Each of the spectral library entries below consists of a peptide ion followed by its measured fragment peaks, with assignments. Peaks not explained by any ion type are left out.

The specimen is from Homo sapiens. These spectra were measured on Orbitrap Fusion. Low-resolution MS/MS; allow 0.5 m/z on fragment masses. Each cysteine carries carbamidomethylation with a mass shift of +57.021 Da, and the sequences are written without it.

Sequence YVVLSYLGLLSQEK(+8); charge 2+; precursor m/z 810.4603
- 235.12 | 962 [a2]
- 263.12 | 999 [b2]
- 266.14 | 70 [y2-H2O]
- 284.17 | 196 [y2]
- 345.15 | 60 [b3-NH3]
- 362.14 | 337 [b3]
- 363.17 | 107 [b3+i]
- 394.18 | 58 [y3-H2O]
- 395.19 | 94 [y3-NH3]
- 412.18 | 96 [y3]
- 447.24 | 64 [a4]
- 499.20 | 398 [y4]
- 500.23 | 129 [y4+i]
- 534.28 | 71 [a5]
- 594.33 | 71 [y5-H2O]
- 612.33 | 256 [y5]
- 613.33 | 88 [y5+i]
- 725.42 | 115 [y6 or b6]
- 782.40 | 456 [y7]
- 783.41 | 227 [y7+i]
- 895.51 | 291 [y8]
- 896.52 | 163 [y8+i]
- 1058.54 | 238 [y9]
- 1059.52 | 169 [y9+i]
- 1145.57 | 470 [y10]
- 1146.56 | 370 [y10+i]
- 1258.67 | 271 [y11]
- 1259.65 | 258 [y11+i]
- 1357.69 | 185 [y12]
- 1358.68 | 152 [y12+i]
Certainty: 99%